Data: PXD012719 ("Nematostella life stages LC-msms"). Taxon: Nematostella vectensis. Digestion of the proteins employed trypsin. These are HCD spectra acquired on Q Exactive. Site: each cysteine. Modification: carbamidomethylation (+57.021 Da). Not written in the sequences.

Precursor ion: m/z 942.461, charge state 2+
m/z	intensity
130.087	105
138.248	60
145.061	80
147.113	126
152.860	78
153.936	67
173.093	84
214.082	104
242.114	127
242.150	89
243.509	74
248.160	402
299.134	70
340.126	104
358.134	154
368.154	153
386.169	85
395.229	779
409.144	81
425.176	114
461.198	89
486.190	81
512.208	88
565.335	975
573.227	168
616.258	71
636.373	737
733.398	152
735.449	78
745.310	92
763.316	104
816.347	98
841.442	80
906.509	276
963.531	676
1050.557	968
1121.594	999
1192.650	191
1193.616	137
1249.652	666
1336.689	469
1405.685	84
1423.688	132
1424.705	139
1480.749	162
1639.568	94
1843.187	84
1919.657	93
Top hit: ATSGSGSSGAASGGNVAGLFTK (0.99)
Mods: none | Formula: C77H126N24O31 | Theoretical neutral mass: 1882.9021 Da | From protein: Hydroxysteroid dehydrogenase-like protein 2 (NEMVEDRAFT_v1g184356, A7S138) | Protein's organism: Nematostella vectensis | Observed mass: 1882.907 Da | Residues the ladder does not order: A1-T2, S3-S5, G14-N15, G18-L19
Fragment matches: y1-NH3 (130.087), SG internal (145.061), y1 (147.113), b2 (173.093), b3-H2O (242.114), AGL internal (242.150), y2 (248.160), b4-H2O (299.134), b5-H2O (386.169), y3 (395.229), b6 (461.198), y5 (565.335), y6 (636.373), y7 (735.449), b10-H2O (745.310), b10 (763.316), b11-H2O (816.347), y9 (906.509), y10 (963.531), y11 (1050.557), y12 (1121.594), y13 (1192.650), y14 (1249.652), y15 (1336.689), y16-H2O (1405.685), y17 (1480.749)